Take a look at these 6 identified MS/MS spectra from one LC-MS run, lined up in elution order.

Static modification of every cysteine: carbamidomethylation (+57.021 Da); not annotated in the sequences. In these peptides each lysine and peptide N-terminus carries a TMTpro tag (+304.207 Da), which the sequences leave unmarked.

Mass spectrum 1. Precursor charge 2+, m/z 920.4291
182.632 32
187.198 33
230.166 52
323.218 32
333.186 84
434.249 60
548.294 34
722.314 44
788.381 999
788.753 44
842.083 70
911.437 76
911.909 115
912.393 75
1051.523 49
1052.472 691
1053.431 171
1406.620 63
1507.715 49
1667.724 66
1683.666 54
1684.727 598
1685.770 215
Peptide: ENSSSQDPQTEGTR
P(correct): 0.90
Could also be: nothing close
Molecular formula: C66[13C]7H119N21[15N]2O32
Cleavages seen: 4 of 13
Assignments:
ion	m/z
y3	333.186
b1	434.249
b2	548.294
y7	788.381
p-NH3++	911.909
b7	1052.472

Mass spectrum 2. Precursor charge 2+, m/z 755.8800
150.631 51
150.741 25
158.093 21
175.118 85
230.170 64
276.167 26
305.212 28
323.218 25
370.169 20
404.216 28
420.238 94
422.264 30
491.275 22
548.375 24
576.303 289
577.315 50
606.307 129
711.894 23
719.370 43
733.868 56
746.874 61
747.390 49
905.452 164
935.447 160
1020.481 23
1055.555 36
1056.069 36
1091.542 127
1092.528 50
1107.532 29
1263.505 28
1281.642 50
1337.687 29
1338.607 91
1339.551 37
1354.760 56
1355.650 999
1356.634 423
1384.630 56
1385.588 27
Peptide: DADLTDTAQTR
P(correct): 0.99
Could also be: nothing close
Molecular formula: C55[13C]7H104N16[15N]2O25
Cleavages seen: 7 of 10
Assignments:
ion	m/z
y1-NH3	158.093
y1	175.118
y2	276.167
intact tag	305.212
y3	404.216
b1	420.238
b2	491.275
y5	576.303
b3	606.307
p-H2O++	746.874
y8	905.452
b6	935.447
y9	1020.481
y10	1091.542
b8	1107.532

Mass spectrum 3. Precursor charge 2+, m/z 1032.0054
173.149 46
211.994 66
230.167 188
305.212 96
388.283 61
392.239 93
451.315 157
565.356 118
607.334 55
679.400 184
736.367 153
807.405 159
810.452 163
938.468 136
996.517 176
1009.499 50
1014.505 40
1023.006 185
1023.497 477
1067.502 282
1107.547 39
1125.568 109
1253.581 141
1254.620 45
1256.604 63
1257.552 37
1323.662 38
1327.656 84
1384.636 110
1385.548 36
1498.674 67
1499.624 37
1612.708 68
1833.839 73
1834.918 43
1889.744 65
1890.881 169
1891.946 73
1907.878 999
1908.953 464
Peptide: STNEAMEWMNNK
P(correct): 0.99
Could also be: nothing close
Molecular formula: C75[13C]14H141N19[15N]4O28S2
Cleavages seen: 10 of 11
Assignments:
ion	m/z
intact tag	305.212
b1	392.239
y1	451.315
y2	565.356
b3	607.334
y3	679.400
b4	736.367
b5	807.405
y4	810.452
b6	938.468
y5	996.517
p-H2O++	1023.006
p-NH3++	1023.497
b7	1067.502
y6-H2O	1107.547
y6	1125.568
b8	1253.581
y7	1256.604
y8	1327.656
b9	1384.636
b10	1498.674
b11	1612.708

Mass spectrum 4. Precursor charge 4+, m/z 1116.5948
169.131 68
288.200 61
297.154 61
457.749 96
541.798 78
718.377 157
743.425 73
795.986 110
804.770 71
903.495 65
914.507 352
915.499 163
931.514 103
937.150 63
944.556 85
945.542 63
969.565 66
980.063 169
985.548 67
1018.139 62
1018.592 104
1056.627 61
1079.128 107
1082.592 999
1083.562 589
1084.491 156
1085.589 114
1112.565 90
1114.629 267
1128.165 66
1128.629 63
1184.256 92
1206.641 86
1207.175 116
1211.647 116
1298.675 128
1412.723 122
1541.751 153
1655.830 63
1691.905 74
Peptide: RVEIQMPKPAEAPTAPSPAQTLENSEPAPVSQLQSR
P(correct): 0.90
Could also be: nothing close
Molecular formula: C181[13C]14H322N50[15N]4O62S
Cleavages seen: 14 of 35
Assignments:
ion	m/z
internal PAQ	297.154
y8++	457.749
y10++	541.798
y6	718.377
b15+++	743.425
b8++	795.986
b20+++	903.495
y8	914.507
b11++	944.556
b12++	980.063
y9	985.548
b14++	1079.128
y10	1082.592
b15++	1114.629
y11	1211.647
y12	1298.675
y13	1412.723
y14	1541.751

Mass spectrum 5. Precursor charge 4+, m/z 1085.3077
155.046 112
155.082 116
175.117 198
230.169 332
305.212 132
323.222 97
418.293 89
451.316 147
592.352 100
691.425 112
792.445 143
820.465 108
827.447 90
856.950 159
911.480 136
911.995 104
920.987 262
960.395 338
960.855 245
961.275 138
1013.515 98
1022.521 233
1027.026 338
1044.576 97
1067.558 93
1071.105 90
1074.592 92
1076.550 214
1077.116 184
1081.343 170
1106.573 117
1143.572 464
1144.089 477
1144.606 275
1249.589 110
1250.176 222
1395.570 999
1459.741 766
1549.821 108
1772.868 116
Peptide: SSLVESDKEEQPDFLPRPTDGAASELSSIQNLNR
P(correct): 0.90
Could also be: nothing close
Molecular formula: C173[13C]14H303N47[15N]4O66
Cleavages seen: 13 of 33
Assignments:
ion	m/z
y1	175.117
intact tag	305.212
b3	592.352
b4	691.425
b9++	792.445
b5	820.465
y7-NH3	827.447
b10++	856.950
b11-H2O++	911.995
b11++	920.987
y19++	1013.515
b7	1022.521
b13++	1027.026
y9	1044.576
y21++	1143.572
y14	1459.741
y17	1772.868

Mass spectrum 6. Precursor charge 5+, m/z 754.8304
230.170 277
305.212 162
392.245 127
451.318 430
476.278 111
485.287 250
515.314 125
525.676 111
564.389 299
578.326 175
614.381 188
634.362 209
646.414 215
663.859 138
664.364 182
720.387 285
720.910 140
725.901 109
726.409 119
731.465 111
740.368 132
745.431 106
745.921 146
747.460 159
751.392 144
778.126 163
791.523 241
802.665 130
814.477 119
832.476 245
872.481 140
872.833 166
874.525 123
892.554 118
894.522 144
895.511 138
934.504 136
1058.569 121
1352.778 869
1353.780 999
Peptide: VIEVSHWGNIAVEENVDLKHTGAVLK
P(correct): 0.90
Could also be: nothing close
Molecular formula: C152[13C]21H280N38[15N]6O48
Cleavages seen: 10 of 25
Assignments:
ion	m/z
intact tag	305.212
y1	451.318
b6-H2O++	476.278
b6++	485.287
y7++	515.314
y9+++	525.676
b7++	578.326
b3	646.414
b9++	663.859
b9++ isotope	664.364
y8++	731.465
y5	791.523
b14++	934.504

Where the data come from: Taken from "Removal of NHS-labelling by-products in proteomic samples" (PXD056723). The study's record names Homo sapiens and Bos taurus. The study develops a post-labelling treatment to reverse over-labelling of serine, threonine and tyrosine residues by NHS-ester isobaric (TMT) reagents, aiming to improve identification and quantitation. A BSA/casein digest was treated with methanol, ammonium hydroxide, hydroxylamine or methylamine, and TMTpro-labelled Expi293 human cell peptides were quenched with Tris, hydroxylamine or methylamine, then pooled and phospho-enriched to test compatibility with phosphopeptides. Tryptic digests labelled with TMTpro, quenched/treated with Tris, hydroxylamine or methylamine (or methanol, ammonium hydroxide for protein mix, 3 h); channels pooled and phosphopeptides enriched with magnetic Zr IMAC beads; LC-MS/MS on Orbitrap Ascend. For digestion, trypsin was used. Precursors were fragmented using HCD; instrument: Orbitrap Ascend.